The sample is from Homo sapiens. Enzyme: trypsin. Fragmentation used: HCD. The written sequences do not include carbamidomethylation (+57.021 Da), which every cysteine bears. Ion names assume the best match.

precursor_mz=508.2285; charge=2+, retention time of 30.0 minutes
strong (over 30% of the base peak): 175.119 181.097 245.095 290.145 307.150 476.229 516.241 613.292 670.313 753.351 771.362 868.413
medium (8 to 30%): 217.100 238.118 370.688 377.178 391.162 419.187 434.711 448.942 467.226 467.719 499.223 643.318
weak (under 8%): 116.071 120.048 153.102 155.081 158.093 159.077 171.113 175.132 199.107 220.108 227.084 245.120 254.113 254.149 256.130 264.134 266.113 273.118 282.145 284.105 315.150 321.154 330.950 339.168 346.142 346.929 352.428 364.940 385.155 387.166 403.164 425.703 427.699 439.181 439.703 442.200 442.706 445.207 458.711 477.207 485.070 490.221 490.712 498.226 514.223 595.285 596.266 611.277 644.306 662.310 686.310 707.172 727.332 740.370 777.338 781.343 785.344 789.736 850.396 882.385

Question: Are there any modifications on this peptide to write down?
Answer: Yes, it carries oxidation on M1.

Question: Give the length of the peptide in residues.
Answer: 9 residues in total.

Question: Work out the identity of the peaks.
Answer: 476.229: prec-CH4SO++, 670.313: y6+, 771.362: y7+, 613.292: y5+, 516.241: y4+, 245.095: b2+, 181.097: b2-CH4SO+, 307.150: y5++, 175.119: y1+, 290.145: y2+, 753.351: y7-H2O+, 868.413: y8+, 499.223: prec-H2O++, 434.711: y8++, 377.178: y7-H2O++, 419.187: y3+, 217.100: a2+, 238.118: PTG-H2O internal, 662.310: b7-CH4SO+, 385.155: b4-H2O+, 346.142: b3+, 199.107: PT internal, 339.168: b4-CH4SO+, 282.145: b3-CH4SO+, 439.181: PPED internal, 596.266: y5-NH3+, 595.285: y5-H2O+, 777.338: b8-CH4SO+, 850.396: y8-H2O+, 227.084: b2-H2O+, 425.703: y8-H2O++, 155.081: GP internal, 171.113: PT-CO internal, 498.226: y4-H2O+, 273.118: y2-NH3+, 256.130: PTG internal, 403.164: b4+, 159.077: TG internal, 158.093: y1-NH3+, 120.048: a1+

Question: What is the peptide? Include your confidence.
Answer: M[Oxidation]PTGPPEDR (confident, 99%)

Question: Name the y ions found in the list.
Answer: y1, y2, y3, y4, y5, y6, y7 and y8.

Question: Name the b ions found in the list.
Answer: b2, b3 and b4.

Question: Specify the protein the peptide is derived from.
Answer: Aspartate-rich protein 1 (DRICH1, Q6PGQ1), residues 67 to 75.